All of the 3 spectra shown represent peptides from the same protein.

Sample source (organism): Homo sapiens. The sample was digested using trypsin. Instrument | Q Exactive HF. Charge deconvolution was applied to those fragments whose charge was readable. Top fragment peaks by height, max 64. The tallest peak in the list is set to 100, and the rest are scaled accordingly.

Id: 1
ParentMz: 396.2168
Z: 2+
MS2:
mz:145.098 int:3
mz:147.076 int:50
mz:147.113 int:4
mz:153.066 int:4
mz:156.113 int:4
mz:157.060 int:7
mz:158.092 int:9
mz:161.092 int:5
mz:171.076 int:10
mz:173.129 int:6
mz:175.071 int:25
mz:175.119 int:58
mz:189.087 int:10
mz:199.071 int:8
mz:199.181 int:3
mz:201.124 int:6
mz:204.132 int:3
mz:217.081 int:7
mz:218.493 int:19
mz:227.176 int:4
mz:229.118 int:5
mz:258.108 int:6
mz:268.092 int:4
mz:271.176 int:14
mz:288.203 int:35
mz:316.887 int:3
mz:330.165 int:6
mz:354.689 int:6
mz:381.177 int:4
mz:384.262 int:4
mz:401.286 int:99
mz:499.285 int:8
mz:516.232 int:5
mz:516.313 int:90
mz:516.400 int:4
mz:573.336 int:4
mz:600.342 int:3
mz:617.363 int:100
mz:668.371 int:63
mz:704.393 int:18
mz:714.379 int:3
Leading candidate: SSTDILR
Reliability: very strong
What each peak is: 147.076 [a2]; 157.060 [b2-H2O]; 158.092 [y1-NH3]; 161.092 [int ST-CO]; 171.076 [int ST-H2O]; 175.071 [b2]; 175.119 [y1]; 189.087 [int ST]; 199.071 [int TD-H2O]; 199.181 [int IL-CO]; 201.124 [int DI-CO]; 217.081 [int TD]; 227.176 [int IL]; 229.118 [int DI]; 258.108 [b3-H2O]; 271.176 [y2-NH3]; 288.203 [y2]; 330.165 [int TDI]; 384.262 [y3-NH3]; 401.286 [y3]; 499.285 [y4-NH3]; 516.313 [y4]; 617.363 [y5]; 704.393 [y6]

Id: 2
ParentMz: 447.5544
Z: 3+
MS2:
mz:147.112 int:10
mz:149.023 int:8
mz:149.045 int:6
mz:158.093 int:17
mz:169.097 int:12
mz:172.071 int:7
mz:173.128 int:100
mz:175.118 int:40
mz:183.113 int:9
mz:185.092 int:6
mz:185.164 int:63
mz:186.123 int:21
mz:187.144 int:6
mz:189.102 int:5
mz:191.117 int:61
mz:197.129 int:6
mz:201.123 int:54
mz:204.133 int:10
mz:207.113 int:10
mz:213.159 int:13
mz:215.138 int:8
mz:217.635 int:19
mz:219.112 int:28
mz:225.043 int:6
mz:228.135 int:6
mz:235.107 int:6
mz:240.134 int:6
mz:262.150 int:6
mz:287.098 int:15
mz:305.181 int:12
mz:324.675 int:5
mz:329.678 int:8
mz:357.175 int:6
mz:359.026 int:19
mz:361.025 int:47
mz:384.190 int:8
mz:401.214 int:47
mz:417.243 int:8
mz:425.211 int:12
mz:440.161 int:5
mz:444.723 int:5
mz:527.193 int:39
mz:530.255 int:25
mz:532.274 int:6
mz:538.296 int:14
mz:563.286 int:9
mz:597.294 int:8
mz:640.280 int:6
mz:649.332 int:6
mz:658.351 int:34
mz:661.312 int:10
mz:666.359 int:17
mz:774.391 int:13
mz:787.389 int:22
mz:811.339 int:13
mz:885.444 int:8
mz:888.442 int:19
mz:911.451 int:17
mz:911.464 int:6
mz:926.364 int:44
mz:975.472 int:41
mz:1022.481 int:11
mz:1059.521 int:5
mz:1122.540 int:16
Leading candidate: FAFSTEKEPER
Reliability: very strong
What each peak is: 158.093 [y1-NH3]; 175.118 [y1]; 191.117 [a2]; 219.112 [b2]; 329.678 [y5²⁺]; 384.190 [y3-NH3]; 401.214 [y3]; 444.723 [y7²⁺]; 530.255 [y4]; 597.294 [y10²⁺]; 658.351 [y5]; 787.389 [y6]; 888.442 [y7]; 975.472 [y8]; 1122.540 [y9]

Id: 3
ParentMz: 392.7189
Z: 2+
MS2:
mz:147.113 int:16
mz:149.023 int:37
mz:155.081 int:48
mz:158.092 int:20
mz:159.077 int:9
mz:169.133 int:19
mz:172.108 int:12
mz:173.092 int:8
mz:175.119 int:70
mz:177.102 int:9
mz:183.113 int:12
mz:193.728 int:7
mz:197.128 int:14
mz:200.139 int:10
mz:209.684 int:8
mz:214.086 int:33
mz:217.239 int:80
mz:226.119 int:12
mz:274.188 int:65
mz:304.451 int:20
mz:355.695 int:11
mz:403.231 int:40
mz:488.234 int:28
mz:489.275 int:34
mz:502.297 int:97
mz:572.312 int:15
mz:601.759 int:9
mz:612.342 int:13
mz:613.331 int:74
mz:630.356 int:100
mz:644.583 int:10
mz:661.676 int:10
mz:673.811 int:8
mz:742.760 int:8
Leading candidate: GPQVEVR
Reliability: very strong
What each peak is: 155.081 [b2]; 158.092 [y1-NH3]; 175.119 [y1]; 226.119 [int PQ]; 274.188 [y2]; 355.695 [y6-NH3²⁺]; 403.231 [y3]; 502.297 [y4]; 612.342 [y5-H2O]; 613.331 [y5-NH3]; 630.356 [y5]

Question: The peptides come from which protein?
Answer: Protein AHNAK2 (AHNAK2, Q8IVF2).